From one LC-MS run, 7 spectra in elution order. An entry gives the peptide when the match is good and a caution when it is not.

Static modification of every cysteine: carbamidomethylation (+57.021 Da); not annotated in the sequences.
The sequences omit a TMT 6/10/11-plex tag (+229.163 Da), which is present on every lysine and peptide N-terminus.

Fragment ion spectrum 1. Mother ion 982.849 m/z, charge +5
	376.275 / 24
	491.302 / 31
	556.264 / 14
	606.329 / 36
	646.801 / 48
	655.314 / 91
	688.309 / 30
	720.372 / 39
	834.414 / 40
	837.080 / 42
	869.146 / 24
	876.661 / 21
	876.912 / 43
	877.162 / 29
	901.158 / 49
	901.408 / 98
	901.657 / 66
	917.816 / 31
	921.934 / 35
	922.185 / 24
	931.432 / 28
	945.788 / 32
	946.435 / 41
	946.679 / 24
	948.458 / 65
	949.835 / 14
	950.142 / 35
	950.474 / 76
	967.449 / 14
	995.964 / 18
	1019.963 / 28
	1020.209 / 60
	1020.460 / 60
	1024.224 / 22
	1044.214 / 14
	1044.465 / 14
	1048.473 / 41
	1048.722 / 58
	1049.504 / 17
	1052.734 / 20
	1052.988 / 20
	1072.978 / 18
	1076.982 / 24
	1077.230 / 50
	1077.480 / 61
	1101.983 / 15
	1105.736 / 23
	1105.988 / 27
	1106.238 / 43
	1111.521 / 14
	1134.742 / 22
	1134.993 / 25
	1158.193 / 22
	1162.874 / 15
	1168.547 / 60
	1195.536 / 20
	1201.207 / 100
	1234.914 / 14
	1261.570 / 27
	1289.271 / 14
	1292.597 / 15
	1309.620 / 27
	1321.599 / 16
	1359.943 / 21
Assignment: DNNDGKNPEHNDDNNKPNDNLT[Phospho]NDEPTYNNNDDK
Estimated confidence: 0.90
Fragment matches:
	376.275 / 24 = y1
	491.302 / 31 = y2
	556.264 / 14 = y7 2+
	606.329 / 36 = y3
	646.801 / 48 = y9-NH3 2+
	655.314 / 91 = y9 2+
	688.309 / 30 = b4
	720.372 / 39 = y4
	834.414 / 40 = y5
	837.080 / 42 = b16 3+
	869.146 / 24 = ?
	876.661 / 21 = ?
	876.912 / 43 = ?
	877.162 / 29 = ?
	901.158 / 49 = ?
	901.408 / 98 = ?
	901.657 / 66 = ?
	917.816 / 31 = ?
	921.934 / 35 = ?
	922.185 / 24 = ?
	931.432 / 28 = y6-NH3
	945.788 / 32 = b19 3+
	946.435 / 41 = ?
	946.679 / 24 = ?
	948.458 / 65 = y6
	949.835 / 14 = ?
	950.142 / 35 = ?
	950.474 / 76 = ?
	967.449 / 14 = ?
	995.964 / 18 = ?
	1019.963 / 28 = ?
	1020.209 / 60 = ?
	1020.460 / 60 = ?
	1024.224 / 22 = ?
	1044.214 / 14 = ?
	1044.465 / 14 = ?
	1048.473 / 41 = ?
	1048.722 / 58 = ?
	1049.504 / 17 = ?
	1052.734 / 20 = ?
	1052.988 / 20 = ?
	1072.978 / 18 = ?
	1076.982 / 24 = ?
	1077.230 / 50 = ?
	1077.480 / 61 = ?
	1101.983 / 15 = ?
	1105.736 / 23 = ?
	1105.988 / 27 = ?
	1106.238 / 43 = ?
	1111.521 / 14 = y7
	1134.742 / 22 = ?
	1134.993 / 25 = ?
	1158.193 / 22 = b24 3+
	1162.874 / 15 = ?
	1168.547 / 60 = ?
	1195.536 / 20 = y8-NH3
	1201.207 / 100 = b25 3+
	1234.914 / 14 = ?
	1261.570 / 27 = ?
	1289.271 / 14 = ?
	1292.597 / 15 = y9-NH3
	1309.620 / 27 = y9
	1321.599 / 16 = b28 3+
	1359.943 / 21 = ?

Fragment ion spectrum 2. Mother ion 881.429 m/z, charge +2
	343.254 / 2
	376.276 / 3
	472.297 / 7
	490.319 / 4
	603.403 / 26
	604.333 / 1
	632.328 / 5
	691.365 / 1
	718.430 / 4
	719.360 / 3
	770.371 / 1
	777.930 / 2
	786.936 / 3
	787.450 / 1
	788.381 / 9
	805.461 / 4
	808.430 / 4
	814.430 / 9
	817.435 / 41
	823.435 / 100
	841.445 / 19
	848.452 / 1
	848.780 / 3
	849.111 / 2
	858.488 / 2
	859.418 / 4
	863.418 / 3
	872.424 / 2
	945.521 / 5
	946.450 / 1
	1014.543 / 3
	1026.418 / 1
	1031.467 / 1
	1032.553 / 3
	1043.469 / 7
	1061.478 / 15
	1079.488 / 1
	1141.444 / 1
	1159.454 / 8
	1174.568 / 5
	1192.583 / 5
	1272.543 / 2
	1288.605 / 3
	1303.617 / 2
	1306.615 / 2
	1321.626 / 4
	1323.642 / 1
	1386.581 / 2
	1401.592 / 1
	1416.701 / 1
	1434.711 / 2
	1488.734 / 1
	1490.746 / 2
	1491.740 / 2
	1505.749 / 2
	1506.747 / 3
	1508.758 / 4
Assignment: LECSS[Phospho]ASDINK
Estimated confidence: 0.98
Fragment matches:
	343.254 / 2 = b1
	376.276 / 3 = y1
	472.297 / 7 = b2
	490.319 / 4 = y2
	603.403 / 26 = y3
	604.333 / 1 = a3
	632.328 / 5 = b3
	691.365 / 1 = a4
	718.430 / 4 = y4
	719.360 / 3 = b4
	770.371 / 1 = ?
	777.930 / 2 = ?
	786.936 / 3 = ?
	787.450 / 1 = y5-H2O
	788.381 / 9 = b5-H3PO4
	805.461 / 4 = y5
	808.430 / 4 = ?
	814.430 / 9 = ?
	817.435 / 41 = ?
	823.435 / 100 = ?
	841.445 / 19 = ?
	848.452 / 1 = ?
	848.780 / 3 = ?
	849.111 / 2 = ?
	858.488 / 2 = y6-H2O
	859.418 / 4 = b6-H3PO4
	863.418 / 3 = ?
	872.424 / 2 = parent-H2O 2+
	945.521 / 5 = y7-H3PO4
	946.450 / 1 = b7-H3PO4
	1014.543 / 3 = ?
	1026.418 / 1 = b7-H2O
	1031.467 / 1 = ?
	1032.553 / 3 = y8-H3PO4
	1043.469 / 7 = ?
	1061.478 / 15 = b8-H3PO4
	1079.488 / 1 = ?
	1141.444 / 1 = b8-H2O
	1159.454 / 8 = b8
	1174.568 / 5 = b9-H3PO4
	1192.583 / 5 = y9-H3PO4
	1272.543 / 2 = b9
	1288.605 / 3 = b10-H3PO4
	1303.617 / 2 = ?
	1306.615 / 2 = ?
	1321.626 / 4 = y10-H3PO4
	1323.642 / 1 = ?
	1386.581 / 2 = b10
	1401.592 / 1 = y10-H2O
	1416.701 / 1 = ?
	1434.711 / 2 = ?
	1488.734 / 1 = ?
	1490.746 / 2 = ?
	1491.740 / 2 = ?
	1505.749 / 2 = ?
	1506.747 / 3 = ?
	1508.758 / 4 = ?

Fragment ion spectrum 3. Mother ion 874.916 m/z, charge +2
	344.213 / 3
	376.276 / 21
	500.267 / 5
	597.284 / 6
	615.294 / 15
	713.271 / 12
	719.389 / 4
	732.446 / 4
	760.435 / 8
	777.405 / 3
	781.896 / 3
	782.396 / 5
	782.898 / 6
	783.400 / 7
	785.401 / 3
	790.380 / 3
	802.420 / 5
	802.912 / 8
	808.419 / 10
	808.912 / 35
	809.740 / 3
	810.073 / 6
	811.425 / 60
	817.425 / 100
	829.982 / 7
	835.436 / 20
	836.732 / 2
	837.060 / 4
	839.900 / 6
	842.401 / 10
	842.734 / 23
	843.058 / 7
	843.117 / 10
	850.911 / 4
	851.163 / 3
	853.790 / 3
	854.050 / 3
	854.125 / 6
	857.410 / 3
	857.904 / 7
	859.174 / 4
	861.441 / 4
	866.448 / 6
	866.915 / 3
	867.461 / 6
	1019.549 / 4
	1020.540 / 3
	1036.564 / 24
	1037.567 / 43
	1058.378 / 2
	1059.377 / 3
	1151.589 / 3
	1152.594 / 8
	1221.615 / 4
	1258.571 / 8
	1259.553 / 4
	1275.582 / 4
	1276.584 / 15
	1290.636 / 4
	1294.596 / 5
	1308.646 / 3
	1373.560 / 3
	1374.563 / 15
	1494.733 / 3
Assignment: NSS[Phospho]DGIFNNDK
Estimated confidence: 0.60
Lower-ranked matches: NS[Phospho]SDGIFNNDK, 0.40
Fragment matches for the first candidate:
	344.213 / 3 = b1
	376.276 / 21 = y1
	500.267 / 5 = b3-H3PO4
	597.284 / 6 = ?
	615.294 / 15 = b4-H3PO4
	713.271 / 12 = b4
	719.389 / 4 = y4
	732.446 / 4 = ?
	760.435 / 8 = ?
	777.405 / 3 = ?
	781.896 / 3 = ?
	782.396 / 5 = ?
	782.898 / 6 = ?
	783.400 / 7 = ?
	785.401 / 3 = b6-H3PO4
	790.380 / 3 = ?
	802.420 / 5 = ?
	802.912 / 8 = ?
	808.419 / 10 = ?
	808.912 / 35 = ?
	809.740 / 3 = ?
	810.073 / 6 = ?
	811.425 / 60 = ?
	817.425 / 100 = ?
	829.982 / 7 = ?
	835.436 / 20 = ?
	836.732 / 2 = ?
	837.060 / 4 = ?
	839.900 / 6 = ?
	842.401 / 10 = ?
	842.734 / 23 = ?
	843.058 / 7 = ?
	843.117 / 10 = ?
	850.911 / 4 = ?
	851.163 / 3 = ?
	853.790 / 3 = ?
	854.050 / 3 = ?
	854.125 / 6 = ?
	857.410 / 3 = ?
	857.904 / 7 = ?
	859.174 / 4 = ?
	861.441 / 4 = ?
	866.448 / 6 = ?
	866.915 / 3 = ?
	867.461 / 6 = ?
	1019.549 / 4 = ?
	1020.540 / 3 = ?
	1036.564 / 24 = y7
	1037.567 / 43 = ?
	1058.378 / 2 = ?
	1059.377 / 3 = ?
	1151.589 / 3 = y8
	1152.594 / 8 = ?
	1221.615 / 4 = ?
	1258.571 / 8 = ?
	1259.553 / 4 = ?
	1275.582 / 4 = b10-H3PO4
	1276.584 / 15 = ?
	1290.636 / 4 = ?
	1294.596 / 5 = ?
	1308.646 / 3 = ?
	1373.560 / 3 = b10
	1374.563 / 15 = ?
	1494.733 / 3 = ?

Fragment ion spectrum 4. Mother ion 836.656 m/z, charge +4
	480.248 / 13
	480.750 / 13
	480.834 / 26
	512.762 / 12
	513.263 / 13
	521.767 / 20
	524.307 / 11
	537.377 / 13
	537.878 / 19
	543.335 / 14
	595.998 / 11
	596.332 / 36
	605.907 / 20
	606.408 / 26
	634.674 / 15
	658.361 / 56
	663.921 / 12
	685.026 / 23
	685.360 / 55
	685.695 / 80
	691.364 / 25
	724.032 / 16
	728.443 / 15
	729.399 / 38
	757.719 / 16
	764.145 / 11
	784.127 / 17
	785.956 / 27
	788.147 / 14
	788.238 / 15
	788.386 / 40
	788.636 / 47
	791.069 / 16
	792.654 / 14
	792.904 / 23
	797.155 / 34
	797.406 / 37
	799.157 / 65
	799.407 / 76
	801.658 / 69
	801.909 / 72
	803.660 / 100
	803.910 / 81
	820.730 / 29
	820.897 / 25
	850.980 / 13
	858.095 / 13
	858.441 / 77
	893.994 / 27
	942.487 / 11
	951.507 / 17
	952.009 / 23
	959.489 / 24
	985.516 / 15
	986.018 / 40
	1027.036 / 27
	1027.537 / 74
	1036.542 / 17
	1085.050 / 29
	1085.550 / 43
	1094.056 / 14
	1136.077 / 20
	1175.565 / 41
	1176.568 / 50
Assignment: ELADAETTDTSDS[Phospho]EDEDHIINKK
Estimated confidence: 0.50
Lower-ranked matches: ELADAETTDTS[Phospho]DSEDEDHIINKK, 0.35; something else, 0.15
Fragment matches for the first candidate:
	480.248 / 13 = ?
	480.750 / 13 = ?
	480.834 / 26 = y4 2+
	512.762 / 12 = ?
	513.263 / 13 = ?
	521.767 / 20 = ?
	524.307 / 11 = ?
	537.377 / 13 = y5 2+
	537.878 / 19 = ?
	543.335 / 14 = b3
	595.998 / 11 = ?
	596.332 / 36 = ?
	605.907 / 20 = y6 2+
	606.408 / 26 = y6 2+ isotope
	634.674 / 15 = ?
	658.361 / 56 = b4
	663.921 / 12 = ?
	685.026 / 23 = ?
	685.360 / 55 = ?
	685.695 / 80 = ?
	691.364 / 25 = ?
	724.032 / 16 = ?
	728.443 / 15 = ?
	729.399 / 38 = b5
	757.719 / 16 = ?
	764.145 / 11 = ?
	784.127 / 17 = ?
	785.956 / 27 = ?
	788.147 / 14 = ?
	788.238 / 15 = ?
	788.386 / 40 = ?
	788.636 / 47 = ?
	791.069 / 16 = ?
	792.654 / 14 = ?
	792.904 / 23 = ?
	797.155 / 34 = ?
	797.406 / 37 = ?
	799.157 / 65 = ?
	799.407 / 76 = ?
	801.658 / 69 = ?
	801.909 / 72 = ?
	803.660 / 100 = ?
	803.910 / 81 = ?
	820.730 / 29 = ?
	820.897 / 25 = ?
	850.980 / 13 = ?
	858.095 / 13 = ?
	858.441 / 77 = b6
	893.994 / 27 = ?
	942.487 / 11 = ?
	951.507 / 17 = ?
	952.009 / 23 = ?
	959.489 / 24 = b7
	985.516 / 15 = y13-H3PO4 2+
	986.018 / 40 = ?
	1027.036 / 27 = ?
	1027.537 / 74 = ?
	1036.542 / 17 = ?
	1085.050 / 29 = ?
	1085.550 / 43 = ?
	1094.056 / 14 = ?
	1136.077 / 20 = ?
	1175.565 / 41 = b9
	1176.568 / 50 = b9 isotope

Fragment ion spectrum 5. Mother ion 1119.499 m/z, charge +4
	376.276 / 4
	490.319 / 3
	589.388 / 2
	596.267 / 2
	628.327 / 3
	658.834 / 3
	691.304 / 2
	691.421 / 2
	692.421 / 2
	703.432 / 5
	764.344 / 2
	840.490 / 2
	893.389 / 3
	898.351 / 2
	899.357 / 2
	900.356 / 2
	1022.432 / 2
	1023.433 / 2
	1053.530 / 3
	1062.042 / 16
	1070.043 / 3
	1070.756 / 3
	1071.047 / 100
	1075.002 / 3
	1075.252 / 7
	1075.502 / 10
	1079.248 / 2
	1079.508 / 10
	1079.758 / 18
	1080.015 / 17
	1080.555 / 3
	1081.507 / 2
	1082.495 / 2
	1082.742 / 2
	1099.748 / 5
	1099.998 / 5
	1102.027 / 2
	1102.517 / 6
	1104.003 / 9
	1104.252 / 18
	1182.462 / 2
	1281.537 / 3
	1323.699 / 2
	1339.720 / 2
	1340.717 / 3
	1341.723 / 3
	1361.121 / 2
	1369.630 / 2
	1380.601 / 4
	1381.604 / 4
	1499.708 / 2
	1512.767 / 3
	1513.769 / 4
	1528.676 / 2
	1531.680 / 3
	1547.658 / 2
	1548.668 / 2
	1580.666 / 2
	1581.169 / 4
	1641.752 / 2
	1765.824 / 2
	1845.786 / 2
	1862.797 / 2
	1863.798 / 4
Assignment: DSMSNEECVVFINNS[Phospho]DDEKYEDTNNM[Oxidation]HNVNK
Estimated confidence: 0.75
Lower-ranked matches: DSMSNEECVVFINNSDDEKY[Phospho]EDTNNM[Oxidation]HNVNK, 0.10; something else, 0.15
Fragment matches for the first candidate:
	376.276 / 4 = y1
	490.319 / 3 = y2
	589.388 / 2 = y3
	596.267 / 2 = ?
	628.327 / 3 = ?
	658.834 / 3 = y9 2+
	691.304 / 2 = ?
	691.421 / 2 = ?
	692.421 / 2 = ?
	703.432 / 5 = y4
	764.344 / 2 = b5
	840.490 / 2 = y5
	893.389 / 3 = b6
	898.351 / 2 = ?
	899.357 / 2 = ?
	900.356 / 2 = ?
	1022.432 / 2 = b7
	1023.433 / 2 = b7 isotope
	1053.530 / 3 = ?
	1062.042 / 16 = ?
	1070.043 / 3 = ?
	1070.756 / 3 = ?
	1071.047 / 100 = ?
	1075.002 / 3 = ?
	1075.252 / 7 = ?
	1075.502 / 10 = ?
	1079.248 / 2 = ?
	1079.508 / 10 = ?
	1079.758 / 18 = ?
	1080.015 / 17 = ?
	1080.555 / 3 = ?
	1081.507 / 2 = ?
	1082.495 / 2 = ?
	1082.742 / 2 = ?
	1099.748 / 5 = ?
	1099.998 / 5 = ?
	1102.027 / 2 = ?
	1102.517 / 6 = ?
	1104.003 / 9 = ?
	1104.252 / 18 = ?
	1182.462 / 2 = b8
	1281.537 / 3 = b9
	1323.699 / 2 = ?
	1339.720 / 2 = ?
	1340.717 / 3 = ?
	1341.723 / 3 = ?
	1361.121 / 2 = ?
	1369.630 / 2 = ?
	1380.601 / 4 = b10
	1381.604 / 4 = b10 isotope
	1499.708 / 2 = ?
	1512.767 / 3 = ?
	1513.769 / 4 = ?
	1528.676 / 2 = ?
	1531.680 / 3 = ?
	1547.658 / 2 = ?
	1548.668 / 2 = ?
	1580.666 / 2 = ?
	1581.169 / 4 = ?
	1641.752 / 2 = ?
	1765.824 / 2 = ?
	1845.786 / 2 = ?
	1862.797 / 2 = ?
	1863.798 / 4 = ?

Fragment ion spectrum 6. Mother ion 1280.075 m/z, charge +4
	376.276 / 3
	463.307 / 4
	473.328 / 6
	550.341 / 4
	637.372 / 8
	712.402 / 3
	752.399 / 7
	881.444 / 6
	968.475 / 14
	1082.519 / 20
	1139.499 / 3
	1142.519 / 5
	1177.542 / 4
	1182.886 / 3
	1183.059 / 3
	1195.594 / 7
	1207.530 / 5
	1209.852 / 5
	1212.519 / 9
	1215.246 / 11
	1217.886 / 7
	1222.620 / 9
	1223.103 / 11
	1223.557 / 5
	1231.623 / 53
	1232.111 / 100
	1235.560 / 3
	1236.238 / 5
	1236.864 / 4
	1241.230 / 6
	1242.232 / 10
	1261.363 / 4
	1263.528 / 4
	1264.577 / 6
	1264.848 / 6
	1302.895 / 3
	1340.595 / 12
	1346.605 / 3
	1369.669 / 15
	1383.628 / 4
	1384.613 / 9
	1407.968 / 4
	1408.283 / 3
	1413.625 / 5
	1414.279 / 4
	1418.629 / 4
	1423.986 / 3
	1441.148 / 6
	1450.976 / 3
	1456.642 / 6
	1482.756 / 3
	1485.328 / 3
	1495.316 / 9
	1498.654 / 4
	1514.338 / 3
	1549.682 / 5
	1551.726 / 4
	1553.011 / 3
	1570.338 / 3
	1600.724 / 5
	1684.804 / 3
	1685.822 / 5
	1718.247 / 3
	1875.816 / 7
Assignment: HVKEEEVNVSDDES[Phospho]M[Oxidation]ATYFDDTSSYSDISSLNSEDSSSK
Estimated confidence: 0.30
Lower-ranked matches: HVKEEEVNVS[Phospho]DDESM[Oxidation]ATYFDDTSSYSDISSLNSEDSSSK, 0.20; HVKEEEVNVSDDESM[Oxidation]ATYFDDTS[Phospho]SYSDISSLNSEDSSSK, 0.15; HVKEEEVNVSDDESM[Oxidation]ATYFDDTSS[Phospho]YSDISSLNSEDSSSK, 0.10; something else, 0.25
Fragment matches for the first candidate:
	376.276 / 3 = y1
	463.307 / 4 = y2
	473.328 / 6 = ?
	550.341 / 4 = y3
	637.372 / 8 = y4
	712.402 / 3 = b8 2+
	752.399 / 7 = y5
	881.444 / 6 = y6
	968.475 / 14 = y7
	1082.519 / 20 = y8
	1139.499 / 3 = ?
	1142.519 / 5 = ?
	1177.542 / 4 = b16 2+
	1182.886 / 3 = ?
	1183.059 / 3 = ?
	1195.594 / 7 = y9
	1207.530 / 5 = ?
	1209.852 / 5 = ?
	1212.519 / 9 = b27 3+
	1215.246 / 11 = ?
	1217.886 / 7 = ?
	1222.620 / 9 = ?
	1223.103 / 11 = ?
	1223.557 / 5 = ?
	1231.623 / 53 = ?
	1232.111 / 100 = ?
	1235.560 / 3 = ?
	1236.238 / 5 = ?
	1236.864 / 4 = ?
	1241.230 / 6 = ?
	1242.232 / 10 = ?
	1261.363 / 4 = ?
	1263.528 / 4 = ?
	1264.577 / 6 = ?
	1264.848 / 6 = ?
	1302.895 / 3 = ?
	1340.595 / 12 = ?
	1346.605 / 3 = ?
	1369.669 / 15 = y11
	1383.628 / 4 = ?
	1384.613 / 9 = ?
	1407.968 / 4 = ?
	1408.283 / 3 = ?
	1413.625 / 5 = ?
	1414.279 / 4 = ?
	1418.629 / 4 = ?
	1423.986 / 3 = ?
	1441.148 / 6 = ?
	1450.976 / 3 = ?
	1456.642 / 6 = ?
	1482.756 / 3 = y12
	1485.328 / 3 = ?
	1495.316 / 9 = ?
	1498.654 / 4 = ?
	1514.338 / 3 = ?
	1549.682 / 5 = ?
	1551.726 / 4 = ?
	1553.011 / 3 = ?
	1570.338 / 3 = ?
	1600.724 / 5 = ?
	1684.804 / 3 = y14
	1685.822 / 5 = ?
	1718.247 / 3 = ?
	1875.816 / 7 = ?

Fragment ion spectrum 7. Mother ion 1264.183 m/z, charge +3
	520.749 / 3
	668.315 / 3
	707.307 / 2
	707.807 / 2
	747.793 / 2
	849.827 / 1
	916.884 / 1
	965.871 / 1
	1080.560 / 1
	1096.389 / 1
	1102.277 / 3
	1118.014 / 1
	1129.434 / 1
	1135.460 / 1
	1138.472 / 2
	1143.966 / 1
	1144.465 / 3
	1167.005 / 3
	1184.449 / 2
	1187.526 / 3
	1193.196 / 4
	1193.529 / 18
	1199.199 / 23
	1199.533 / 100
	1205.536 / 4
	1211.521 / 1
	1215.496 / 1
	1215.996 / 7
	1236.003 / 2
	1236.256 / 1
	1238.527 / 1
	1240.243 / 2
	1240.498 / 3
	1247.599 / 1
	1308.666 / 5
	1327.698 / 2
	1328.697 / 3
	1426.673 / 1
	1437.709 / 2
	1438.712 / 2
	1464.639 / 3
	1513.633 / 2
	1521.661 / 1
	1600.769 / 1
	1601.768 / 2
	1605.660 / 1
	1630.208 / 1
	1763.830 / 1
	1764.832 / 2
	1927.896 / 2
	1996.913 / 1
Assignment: SLSSTFNNIDEYYYS[Phospho]ADEEDTRDNS[Phospho]FYR
Estimated confidence: 0.75
Lower-ranked matches: SLSSTFNNIDEYYYS[Phospho]ADEEDT[Phospho]RDNSFYR, 0.10; something else, 0.15
Fragment matches for the first candidate:
	520.749 / 3 = y8-H3PO4 2+
	668.315 / 3 = y5-H3PO4
	707.307 / 2 = y11-H3PO4 2+
	707.807 / 2 = y11-H3PO4 2+ isotope
	747.793 / 2 = ?
	849.827 / 1 = ?
	916.884 / 1 = ?
	965.871 / 1 = ?
	1080.560 / 1 = b8
	1096.389 / 1 = ?
	1102.277 / 3 = ?
	1118.014 / 1 = ?
	1129.434 / 1 = ?
	1135.460 / 1 = ?
	1138.472 / 2 = y8
	1143.966 / 1 = ?
	1144.465 / 3 = ?
	1167.005 / 3 = ?
	1184.449 / 2 = ?
	1187.526 / 3 = ?
	1193.196 / 4 = ?
	1193.529 / 18 = ?
	1199.199 / 23 = ?
	1199.533 / 100 = ?
	1205.536 / 4 = ?
	1211.521 / 1 = ?
	1215.496 / 1 = ?
	1215.996 / 7 = ?
	1236.003 / 2 = ?
	1236.256 / 1 = ?
	1238.527 / 1 = ?
	1240.243 / 2 = ?
	1240.498 / 3 = ?
	1247.599 / 1 = ?
	1308.666 / 5 = b10
	1327.698 / 2 = ?
	1328.697 / 3 = ?
	1426.673 / 1 = ?
	1437.709 / 2 = b11
	1438.712 / 2 = b11 isotope
	1464.639 / 3 = ?
	1513.633 / 2 = ?
	1521.661 / 1 = ?
	1600.769 / 1 = b12
	1601.768 / 2 = b12 isotope
	1605.660 / 1 = ?
	1630.208 / 1 = ?
	1763.830 / 1 = b13
	1764.832 / 2 = b13 isotope
	1927.896 / 2 = ?
	1996.913 / 1 = ?

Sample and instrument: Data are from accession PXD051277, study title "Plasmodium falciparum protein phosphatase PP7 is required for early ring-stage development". Organism(s): Plasmodium falciparum 3D7. Saponin-lysed schizont pellets, urea lysis, LysC/trypsin digestion, TMT10plex labelling and pooling, SMOAC (TiO2 then Fe-NTA) phosphopeptide enrichment, basic reversed-phase fractionation; Orbitrap Eclipse with HCD MS2 or SPS-MS3 acquisition. Conditions of this sample: strain: 3D7 DiCre PP7-HA:loxP; material: schizonts (saponin-lysed parasite pellet); medium: RPMI 1640 with Albumax II in human erythrocytes; extract: SMOAC phosphopeptide enrichment, basic reversed-phase fractionation; tmt channels: vehicle (DMSO) vs rapamycin-induced PP7 disruption, 5 each; fraction: fraction 4. Digestion protease: trypsin. MS instrument: Orbitrap Eclipse | fragmentation: CID.